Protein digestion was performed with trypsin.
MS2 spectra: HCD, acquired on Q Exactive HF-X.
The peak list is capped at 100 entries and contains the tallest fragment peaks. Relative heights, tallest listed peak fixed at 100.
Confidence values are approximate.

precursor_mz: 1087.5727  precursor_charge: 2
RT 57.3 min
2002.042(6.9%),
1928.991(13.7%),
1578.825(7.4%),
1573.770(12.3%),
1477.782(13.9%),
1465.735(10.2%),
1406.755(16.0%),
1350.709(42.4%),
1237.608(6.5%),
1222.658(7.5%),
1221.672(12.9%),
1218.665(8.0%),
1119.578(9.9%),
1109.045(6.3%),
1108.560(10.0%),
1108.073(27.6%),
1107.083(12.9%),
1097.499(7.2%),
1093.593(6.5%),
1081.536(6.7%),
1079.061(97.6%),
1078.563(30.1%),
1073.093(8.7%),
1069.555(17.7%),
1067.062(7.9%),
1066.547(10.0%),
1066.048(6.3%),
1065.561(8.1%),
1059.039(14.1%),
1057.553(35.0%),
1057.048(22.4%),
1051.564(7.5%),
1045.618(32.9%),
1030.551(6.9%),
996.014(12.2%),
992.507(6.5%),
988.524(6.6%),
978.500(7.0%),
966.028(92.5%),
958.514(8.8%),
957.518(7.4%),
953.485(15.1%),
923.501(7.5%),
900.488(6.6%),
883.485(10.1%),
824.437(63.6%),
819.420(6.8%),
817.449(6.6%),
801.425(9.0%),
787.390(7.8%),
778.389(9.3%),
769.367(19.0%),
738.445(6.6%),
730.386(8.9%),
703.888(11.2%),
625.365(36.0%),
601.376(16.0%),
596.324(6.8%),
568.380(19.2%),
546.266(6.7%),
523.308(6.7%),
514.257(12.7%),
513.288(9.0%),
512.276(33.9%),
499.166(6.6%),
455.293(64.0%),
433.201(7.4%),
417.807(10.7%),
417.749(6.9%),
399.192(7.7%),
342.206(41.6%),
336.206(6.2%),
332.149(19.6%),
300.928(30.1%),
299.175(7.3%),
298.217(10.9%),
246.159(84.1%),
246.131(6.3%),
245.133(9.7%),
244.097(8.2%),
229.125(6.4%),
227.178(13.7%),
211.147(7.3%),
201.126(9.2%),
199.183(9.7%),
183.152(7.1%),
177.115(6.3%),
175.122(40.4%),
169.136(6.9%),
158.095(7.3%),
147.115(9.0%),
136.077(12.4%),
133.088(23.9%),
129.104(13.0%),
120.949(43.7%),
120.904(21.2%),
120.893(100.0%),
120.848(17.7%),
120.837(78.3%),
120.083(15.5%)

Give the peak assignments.
136.077 imm(Y), 158.095 y1-NH3, 175.122 y1, 244.097 b2, 246.159 y2, 596.324 b5, 601.376 y5, 778.389 b13-H2O++, 787.390 b13++, 817.449 y7, 824.437 b7, 953.485 b8, 957.518 y16-NH3++, 966.028 y16++, 1030.551 y17++, 1078.563 p-H2O++, 1079.061 p-NH3++, 1081.536 b9, 1221.672 y10, 1350.709 y11, 1465.735 y12, 1573.770 b13, 1578.825 y13, 1928.991 b16

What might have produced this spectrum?
NEPVRIDEQYLSEIIEAR (99%)